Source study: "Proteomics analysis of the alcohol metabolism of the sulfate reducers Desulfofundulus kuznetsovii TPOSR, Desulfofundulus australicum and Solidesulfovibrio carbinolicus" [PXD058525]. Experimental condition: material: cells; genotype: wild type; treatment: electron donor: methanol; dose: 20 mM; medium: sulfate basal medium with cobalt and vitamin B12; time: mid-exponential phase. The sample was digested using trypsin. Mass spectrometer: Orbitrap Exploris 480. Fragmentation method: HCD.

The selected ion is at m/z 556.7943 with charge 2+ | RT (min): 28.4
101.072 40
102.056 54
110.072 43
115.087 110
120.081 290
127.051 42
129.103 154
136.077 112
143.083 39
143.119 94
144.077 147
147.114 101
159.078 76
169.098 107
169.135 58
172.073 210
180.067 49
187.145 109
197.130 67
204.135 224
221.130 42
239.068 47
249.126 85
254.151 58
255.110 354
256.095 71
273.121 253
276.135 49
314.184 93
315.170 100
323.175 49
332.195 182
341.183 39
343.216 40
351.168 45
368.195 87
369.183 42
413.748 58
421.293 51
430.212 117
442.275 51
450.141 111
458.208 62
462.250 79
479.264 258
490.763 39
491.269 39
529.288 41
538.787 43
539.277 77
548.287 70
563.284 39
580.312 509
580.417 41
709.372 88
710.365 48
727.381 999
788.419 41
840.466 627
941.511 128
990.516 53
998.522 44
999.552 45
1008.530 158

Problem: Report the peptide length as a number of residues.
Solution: It contains 10 residues.

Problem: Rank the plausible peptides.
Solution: {"NGTLFTFQGK": 0.99}

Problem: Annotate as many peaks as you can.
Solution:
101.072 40 Q immonium
102.056 54 unknown
110.072 43 unknown
115.087 110 unknown
120.081 290 F immonium
127.051 42 unknown
129.103 154 y1-H2O
136.077 112 unknown
143.083 39 unknown
143.119 94 unknown
144.077 147 a2
147.114 101 y1
159.078 76 internal GT
169.098 107 unknown
169.135 58 unknown
172.073 210 b2
180.067 49 unknown
187.145 109 unknown
197.130 67 unknown
204.135 224 y2
221.130 42 internal FT-CO
239.068 47 unknown
249.126 85 internal FT
254.151 58 unknown
255.110 354 b3-H2O
256.095 71 b3-NH3
273.121 253 b3
276.135 49 internal FQ
314.184 93 y3-H2O
315.170 100 y3-NH3
323.175 49 unknown
332.195 182 y3
341.183 39 unknown
343.216 40 unknown
351.168 45 unknown
368.195 87 b4-H2O
369.183 42 unknown
413.748 58 unknown
421.293 51 unknown
430.212 117 unknown
442.275 51 unknown
450.141 111 unknown
458.208 62 unknown
462.250 79 y8-H2O^2+
479.264 258 y4
490.763 39 y9-H2O^2+
491.269 39 y9-H2O^2+ isotope
529.288 41 unknown
538.787 43 unknown
539.277 77 unknown
548.287 70 unknown
563.284 39 y5-NH3
580.312 509 y5
580.417 41 unknown
709.372 88 y6-H2O
710.365 48 unknown
727.381 999 y6
788.419 41 unknown
840.466 627 y7
941.511 128 y8
990.516 53 unknown
998.522 44 unknown
999.552 45 unknown
1008.530 158 unknown

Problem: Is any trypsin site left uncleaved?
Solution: No missed cleavages.

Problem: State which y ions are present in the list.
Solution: y1, y2, y3, y4, y5, y6, y7 and y8.

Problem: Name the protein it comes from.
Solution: Queuine tRNA-ribosyltransferase (tgt, A0A4P6HKG4, Solidesulfovibrio carbinolicus), residues 278 to 287.

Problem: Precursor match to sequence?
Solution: Against the calculated m/z of 556.7904, the error is +7.0 ppm.